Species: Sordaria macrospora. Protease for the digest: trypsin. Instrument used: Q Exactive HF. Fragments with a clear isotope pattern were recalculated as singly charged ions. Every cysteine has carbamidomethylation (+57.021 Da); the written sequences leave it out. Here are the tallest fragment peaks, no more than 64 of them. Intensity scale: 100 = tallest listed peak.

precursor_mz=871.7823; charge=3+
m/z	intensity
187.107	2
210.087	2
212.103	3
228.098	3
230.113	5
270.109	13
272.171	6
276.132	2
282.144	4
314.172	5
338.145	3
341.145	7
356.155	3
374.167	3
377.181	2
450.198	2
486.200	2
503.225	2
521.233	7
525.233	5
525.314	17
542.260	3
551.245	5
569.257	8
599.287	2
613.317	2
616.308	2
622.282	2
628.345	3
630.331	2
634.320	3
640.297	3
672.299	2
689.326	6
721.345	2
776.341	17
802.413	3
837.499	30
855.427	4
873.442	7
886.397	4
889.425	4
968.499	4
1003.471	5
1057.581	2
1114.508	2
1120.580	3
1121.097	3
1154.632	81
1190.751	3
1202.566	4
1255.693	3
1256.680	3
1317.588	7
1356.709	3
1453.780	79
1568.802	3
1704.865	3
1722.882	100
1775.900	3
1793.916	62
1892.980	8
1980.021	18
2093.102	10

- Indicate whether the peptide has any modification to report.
  No modification to report.

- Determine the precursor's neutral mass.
  2612.325 Da, calculated as (m/z − 1.00728) × 3.

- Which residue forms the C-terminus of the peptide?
  The residue is arginine (R).

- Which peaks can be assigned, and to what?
  1722.88 (y17), 1154.63 (y11), 1453.78 (y14), 1793.92 (y18), 837.50 (y8), 1980.02 (y20), 525.31 (y5), 270.11 (internal PGD), 2093.10 (y21), 569.26 (internal PGDPTT), 1892.98 (y19), 873.44 (b9-H2O), 341.15 (internal APGD), 521.23 (b5), 272.17 (y2), 230.11 (internal TQ), 1568.80 (y15), 1255.69 (y12), 212.10 (internal TQ-H2O), 374.17 (b4), 1704.87 (y17-H2O), 1356.71 (y13), 634.32 (b6), 1120.58 (y22²⁺), 1775.90 (y18-H2O), 802.41 (b8-H2O), 356.16 (b4-H2O), 628.35 (y12²⁺), 228.10 (b3-H2O), 503.23 (b5-H2O), 377.18 (internal TQF), 1057.58 (y10), 721.35 (b7), 276.13 (internal QF), 616.31 (b6-H2O), 187.11 (internal SV)

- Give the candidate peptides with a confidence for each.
  GSTQFLSVAPGDPTTPGYPSKPGVPR
Match confidence: 0.99

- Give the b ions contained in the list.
  b4, b5, b6 and b7.

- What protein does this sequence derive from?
  Uncharacterized protein (SMACR_02840, A0A8S8ZV32), residues 284 to 309.

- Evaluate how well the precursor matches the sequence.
  The calculated value is m/z 871.7818, and the resulting error is +0.6 ppm.